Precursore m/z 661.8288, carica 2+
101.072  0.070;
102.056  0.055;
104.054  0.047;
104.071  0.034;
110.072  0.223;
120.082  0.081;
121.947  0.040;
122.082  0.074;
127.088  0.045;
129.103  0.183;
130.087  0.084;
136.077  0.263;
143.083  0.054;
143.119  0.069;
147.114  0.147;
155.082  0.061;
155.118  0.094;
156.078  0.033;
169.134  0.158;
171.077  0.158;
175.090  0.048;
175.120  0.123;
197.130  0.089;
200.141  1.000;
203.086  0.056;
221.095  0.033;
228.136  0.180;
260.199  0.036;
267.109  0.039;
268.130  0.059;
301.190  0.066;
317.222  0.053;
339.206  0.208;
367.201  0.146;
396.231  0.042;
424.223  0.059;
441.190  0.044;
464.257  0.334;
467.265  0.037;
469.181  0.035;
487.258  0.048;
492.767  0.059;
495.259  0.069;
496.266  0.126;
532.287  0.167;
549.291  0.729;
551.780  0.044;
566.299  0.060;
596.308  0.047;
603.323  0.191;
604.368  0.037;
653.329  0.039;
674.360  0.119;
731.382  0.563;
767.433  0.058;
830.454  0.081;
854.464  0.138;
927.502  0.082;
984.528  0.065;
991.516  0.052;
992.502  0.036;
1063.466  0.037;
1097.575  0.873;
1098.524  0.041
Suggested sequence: MAEHSYSSLGLK [99%]
PTMs: none | Molecular formula: C57H91N15O19S | Explained intensity: 22% | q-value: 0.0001 | Observed mass: 1321.643 Da | Order not fixed by the main ion series: S7-L9
Peak identities: E immonium 102.056; M immonium 104.054; H immonium 110.072; y1-H2O 129.103; y1-NH3 130.087; Y immonium 136.077; y1 147.114; a2 175.090; b2 203.086; y2 260.199; y3 317.222; a4 441.190; b4 469.181; y9-H2O^2+ 487.258; y9^2+ 496.266; y10-H2O^2+ 551.780; y11^2+ 596.308; y6 604.368; y7 767.433; y8 854.464; y9 991.516; b10 1063.466

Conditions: The origin of the sample is Homo sapiens. Experimental condition: material: kidney biopsy, formalin-fixed paraffin-embedded; clinical group: focal segmental glomerulosclerosis (children). Digestion enzyme: trypsin. Fragmentation: HCD; instrument: Q Exactive HF.